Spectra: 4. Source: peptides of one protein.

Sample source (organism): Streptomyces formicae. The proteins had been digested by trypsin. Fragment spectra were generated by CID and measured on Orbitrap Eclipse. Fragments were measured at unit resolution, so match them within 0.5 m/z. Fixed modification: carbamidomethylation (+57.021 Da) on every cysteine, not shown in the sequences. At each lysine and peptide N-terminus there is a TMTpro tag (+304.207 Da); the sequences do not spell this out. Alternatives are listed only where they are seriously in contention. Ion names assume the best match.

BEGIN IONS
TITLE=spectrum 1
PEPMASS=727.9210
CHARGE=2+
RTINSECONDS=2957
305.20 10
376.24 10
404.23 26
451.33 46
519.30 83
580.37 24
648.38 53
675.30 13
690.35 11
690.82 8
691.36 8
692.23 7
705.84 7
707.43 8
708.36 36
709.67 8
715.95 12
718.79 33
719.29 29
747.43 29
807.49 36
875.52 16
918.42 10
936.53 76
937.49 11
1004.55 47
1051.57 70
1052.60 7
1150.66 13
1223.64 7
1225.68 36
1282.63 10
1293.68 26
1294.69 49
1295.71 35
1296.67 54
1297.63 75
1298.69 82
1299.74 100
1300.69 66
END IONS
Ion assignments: 451.33 (y1 +K), 580.37 (y2 +E), 708.36 (y3 +Q), 807.49 (y4 +V), 936.53 (y5 +E), 1051.57 (y6 +D), 519.30 (b2 +VD), 648.38 (b3 +E), 747.43 (b4 +V), 875.52 (b5 +Q), 1004.55 (b6 +E), 690.35 (y3-H2O), 376.24 (a1), 404.23 (b1 or y4^2+), 718.79 (parent-H2O^2+), 937.49 (y5 13C), 1052.60 (y6 13C)
Best match: VDEVQEK (99%)

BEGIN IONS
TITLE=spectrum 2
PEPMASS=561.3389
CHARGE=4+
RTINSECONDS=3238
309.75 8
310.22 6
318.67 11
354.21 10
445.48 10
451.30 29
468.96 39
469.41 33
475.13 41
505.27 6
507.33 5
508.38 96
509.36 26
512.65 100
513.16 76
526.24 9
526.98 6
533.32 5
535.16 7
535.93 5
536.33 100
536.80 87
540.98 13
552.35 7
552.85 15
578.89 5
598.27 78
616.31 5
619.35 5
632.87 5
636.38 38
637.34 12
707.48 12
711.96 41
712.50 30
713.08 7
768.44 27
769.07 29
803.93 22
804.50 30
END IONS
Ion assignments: 451.30 (y1 +K), 508.38 (y2 +G), 636.38 (y3 +Q), 318.67 (y3^2+), 707.48 (y4 +A), 354.21 (y4^2+), 469.41 (b3^2+ +AKE), 533.32 (b4^2+ +Q), 632.87 (b6^2+ +AQ), 711.96 (b8^2+ +SA), 768.44 (b9^2+ +L), 803.93 (b10^2+ +A), 619.35 (y3-NH3), 509.36 (y2 13C), 637.34 (y3 13C)
Best match: AKEQAQSALAQGK (99%)

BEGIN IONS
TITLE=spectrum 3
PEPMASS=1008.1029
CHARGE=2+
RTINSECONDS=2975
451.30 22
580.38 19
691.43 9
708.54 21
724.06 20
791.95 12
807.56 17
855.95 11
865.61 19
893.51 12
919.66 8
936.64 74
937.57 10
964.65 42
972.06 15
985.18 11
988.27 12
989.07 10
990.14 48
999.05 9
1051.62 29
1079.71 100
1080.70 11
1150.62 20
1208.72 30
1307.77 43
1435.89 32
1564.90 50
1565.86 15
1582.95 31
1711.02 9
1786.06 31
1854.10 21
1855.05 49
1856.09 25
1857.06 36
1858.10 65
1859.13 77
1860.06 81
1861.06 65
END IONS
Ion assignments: 451.30 (y1 +K), 580.38 (y2 +E), 708.54 (y3 +Q), 807.56 (y4 +V), 1051.62 (y6 +DE), 1150.62 (y7 +V), 1582.95 (y8 +K), 791.95 (y8^2+), 865.61 (b2 +QK), 964.65 (b3 +V), 1079.71 (b4 +D), 1208.72 (b5 +E), 1307.77 (b6 +V), 1435.89 (b7 +Q), 1564.90 (b8 +E), 691.43 (y3-NH3), 936.64 (y5 or a3), 999.05 (parent-H2O^2+), 1080.70 (b4 13C), 1565.86 (b8 13C)
Best match: QKVDEVQEK (99%)

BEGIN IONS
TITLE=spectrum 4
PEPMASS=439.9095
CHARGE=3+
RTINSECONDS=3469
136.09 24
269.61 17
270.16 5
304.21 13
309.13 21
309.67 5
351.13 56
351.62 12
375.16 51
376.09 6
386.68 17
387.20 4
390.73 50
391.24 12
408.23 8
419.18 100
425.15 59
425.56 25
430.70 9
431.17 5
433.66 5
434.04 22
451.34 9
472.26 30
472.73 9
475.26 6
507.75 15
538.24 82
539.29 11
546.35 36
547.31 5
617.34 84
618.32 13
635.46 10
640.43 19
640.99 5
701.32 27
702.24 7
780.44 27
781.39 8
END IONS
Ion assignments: 304.21 (y2 +ER), 375.16 (y3 +A), 538.24 (y4 +Y), 269.61 (y4^2+), 701.32 (y5 +Y), 351.13 (y5^2+), 386.68 (y6^2+ +A), 475.26 (b2 +LG), 546.35 (b3 +A), 617.34 (b4 +A), 309.13 (b4^2+), 780.44 (b5 +Y), 390.73 (b5^2+), 472.26 (b6^2+ +Y), 507.75 (b7^2+ +A), 434.04 (parent-H2O^3+), 136.09 (immonium Y), 376.09 (y3 13C), 539.29 (y4 13C), 547.31 (b3 13C), 618.32 (b4 13C), 702.24 (y5 13C), 781.39 (b5 13C)
Best match: LGAAYYAER (99%)

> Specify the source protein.
Uncharacterized protein (KY5_5377c, A0A291QG26).

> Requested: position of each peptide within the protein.
AKEQAQSALAQGK (8-20), QKVDEVQEK (21-29), VDEVQEK (23-29), LGAAYYAER (39-47).

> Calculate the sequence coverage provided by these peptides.
31/78 residues (40%).